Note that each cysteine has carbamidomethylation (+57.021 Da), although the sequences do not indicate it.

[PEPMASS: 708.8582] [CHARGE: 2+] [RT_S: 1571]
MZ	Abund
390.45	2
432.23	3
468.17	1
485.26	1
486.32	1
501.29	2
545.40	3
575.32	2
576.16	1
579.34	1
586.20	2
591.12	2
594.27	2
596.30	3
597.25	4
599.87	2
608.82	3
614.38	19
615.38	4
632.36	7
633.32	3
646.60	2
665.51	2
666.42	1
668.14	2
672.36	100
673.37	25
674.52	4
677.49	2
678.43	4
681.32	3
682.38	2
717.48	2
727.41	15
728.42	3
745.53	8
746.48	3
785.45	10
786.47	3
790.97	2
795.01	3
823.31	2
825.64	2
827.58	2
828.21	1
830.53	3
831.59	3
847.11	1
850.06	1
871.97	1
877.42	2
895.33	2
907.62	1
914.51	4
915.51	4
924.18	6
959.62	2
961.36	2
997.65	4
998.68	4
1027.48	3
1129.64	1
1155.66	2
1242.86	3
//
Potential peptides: {"EQNNDALEKSLR": 0.70}
Fragment matches: y5-18 (614.38), y5 (632.36), y5 iso1 (633.32), b6 (672.36), b6 iso1 (673.37), y6-18 (727.41), y6 (745.53), y6 iso1 (746.48), b7 (785.45), b7 iso1 (786.47), b8 (914.51), b10 (1129.64)

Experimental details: The sample originates from Homo sapiens. The proteins had been digested by trypsin. Recorded with CID fragmentation (instrument: LTQ Orbitrap Elite). Low-resolution MS/MS; allow 0.5 m/z on fragment masses.